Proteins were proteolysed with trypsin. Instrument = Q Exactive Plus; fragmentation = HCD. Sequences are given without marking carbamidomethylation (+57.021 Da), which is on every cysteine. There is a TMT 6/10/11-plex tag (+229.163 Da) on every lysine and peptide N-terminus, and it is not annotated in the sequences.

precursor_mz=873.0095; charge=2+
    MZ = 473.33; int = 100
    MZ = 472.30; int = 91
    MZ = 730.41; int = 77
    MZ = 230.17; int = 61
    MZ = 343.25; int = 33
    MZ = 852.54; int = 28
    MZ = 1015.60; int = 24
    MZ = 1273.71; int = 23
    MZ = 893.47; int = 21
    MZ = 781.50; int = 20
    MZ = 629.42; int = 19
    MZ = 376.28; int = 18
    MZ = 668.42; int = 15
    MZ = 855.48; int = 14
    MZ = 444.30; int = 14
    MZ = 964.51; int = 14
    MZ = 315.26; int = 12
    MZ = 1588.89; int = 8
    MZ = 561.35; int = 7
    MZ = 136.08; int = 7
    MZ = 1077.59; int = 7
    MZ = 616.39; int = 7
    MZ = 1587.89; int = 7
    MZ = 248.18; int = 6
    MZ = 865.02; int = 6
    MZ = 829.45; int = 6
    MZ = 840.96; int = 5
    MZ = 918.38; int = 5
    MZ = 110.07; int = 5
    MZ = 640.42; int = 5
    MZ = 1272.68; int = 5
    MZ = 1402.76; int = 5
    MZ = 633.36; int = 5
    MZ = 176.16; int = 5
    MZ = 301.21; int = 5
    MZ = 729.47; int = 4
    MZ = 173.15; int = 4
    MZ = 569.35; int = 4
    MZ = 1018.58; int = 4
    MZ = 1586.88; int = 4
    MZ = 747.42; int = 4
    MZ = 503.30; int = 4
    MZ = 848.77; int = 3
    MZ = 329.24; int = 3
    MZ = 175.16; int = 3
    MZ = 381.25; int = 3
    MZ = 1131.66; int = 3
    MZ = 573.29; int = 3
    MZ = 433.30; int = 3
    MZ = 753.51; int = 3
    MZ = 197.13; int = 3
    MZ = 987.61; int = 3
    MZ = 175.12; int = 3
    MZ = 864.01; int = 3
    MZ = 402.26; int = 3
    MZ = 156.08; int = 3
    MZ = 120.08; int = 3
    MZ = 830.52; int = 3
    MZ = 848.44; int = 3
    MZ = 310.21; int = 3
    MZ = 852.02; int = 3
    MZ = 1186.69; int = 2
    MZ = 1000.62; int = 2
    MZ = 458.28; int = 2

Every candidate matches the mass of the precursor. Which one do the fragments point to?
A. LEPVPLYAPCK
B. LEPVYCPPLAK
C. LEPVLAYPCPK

Candidate C. Matched b and y ion counts: 9 for A, 8 for B and 17 for C.

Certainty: firm, 99%
Assigned peaks:
Y immonium: 136.08
int(PV): 197.13
cleaved tag: 230.17
int(PVL): 310.21
a(1)+: 315.26
b(1)+: 343.25
y(1)+: 376.28
int(PVLA): 381.25
a(2)+: 444.30
b(2)+: 472.30
y(2)+: 473.33
b(3)+: 569.35
y(3)+: 633.36
a(4)+: 640.42
b(4)+: 668.42
y(4)+: 730.41
a(5)+: 753.51
b(5)+: 781.50
b(6)+: 852.54
y(5)+: 893.47
y(6)+: 964.51
a(7)+: 987.61
b(7)+: 1015.60
y(7)+: 1077.59
b(9)+: 1272.68
y(9)+: 1273.71
y(10)+: 1402.76